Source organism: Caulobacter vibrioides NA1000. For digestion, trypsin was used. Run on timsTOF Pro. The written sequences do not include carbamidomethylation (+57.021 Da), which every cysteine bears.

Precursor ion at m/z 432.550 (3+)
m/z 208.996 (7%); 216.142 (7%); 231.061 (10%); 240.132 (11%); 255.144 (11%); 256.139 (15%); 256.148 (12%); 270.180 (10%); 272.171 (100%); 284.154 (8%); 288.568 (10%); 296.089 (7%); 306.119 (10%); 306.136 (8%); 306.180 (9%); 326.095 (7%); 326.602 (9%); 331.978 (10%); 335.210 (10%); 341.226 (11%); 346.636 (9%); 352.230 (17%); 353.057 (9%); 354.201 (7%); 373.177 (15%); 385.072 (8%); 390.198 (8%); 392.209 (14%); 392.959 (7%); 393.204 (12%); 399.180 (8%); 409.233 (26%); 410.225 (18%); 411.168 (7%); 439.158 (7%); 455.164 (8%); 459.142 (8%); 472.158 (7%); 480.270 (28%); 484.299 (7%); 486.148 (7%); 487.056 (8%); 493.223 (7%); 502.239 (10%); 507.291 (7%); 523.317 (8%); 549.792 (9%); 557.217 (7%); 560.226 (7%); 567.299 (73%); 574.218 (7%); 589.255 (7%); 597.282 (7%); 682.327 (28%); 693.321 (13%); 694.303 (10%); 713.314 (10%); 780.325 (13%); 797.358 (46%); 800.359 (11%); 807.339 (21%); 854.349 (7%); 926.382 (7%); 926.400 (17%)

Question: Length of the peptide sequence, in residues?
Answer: The peptide has 11 residues.

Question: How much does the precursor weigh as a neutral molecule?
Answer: The m/z less the proton mass (1.00728), all multiplied by 3, is 1294.628 Da.

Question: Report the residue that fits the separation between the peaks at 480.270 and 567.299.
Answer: The residue matching the gap of 87.029 is serine (S), residue mass 87.032.

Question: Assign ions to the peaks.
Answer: 272.171 = y2, 567.299 = y5, 797.358 = y7, 480.270 = y4, 682.327 = y6, 409.233 = y3, 352.230 = b3-H2O, 926.400 = y8, 392.209 = y3-NH3, 780.325 = y7-NH3, 255.144 = y2-NH3, 240.132 = b2-NH3, 231.061 = int(DD), 284.154 = y5^2, 399.180 = y7^2, 597.282 = b5-NH3

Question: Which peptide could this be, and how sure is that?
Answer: QKLEDDSAHPR [firm, 99%]

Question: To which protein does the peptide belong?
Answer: Two-component response regulator kdpE (kdpE, A0A0H3C8M3), residues 205 to 215.

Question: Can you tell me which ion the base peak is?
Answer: Identity of m/z 272.171: y2 - the last 2 residues (PR), charge 1+.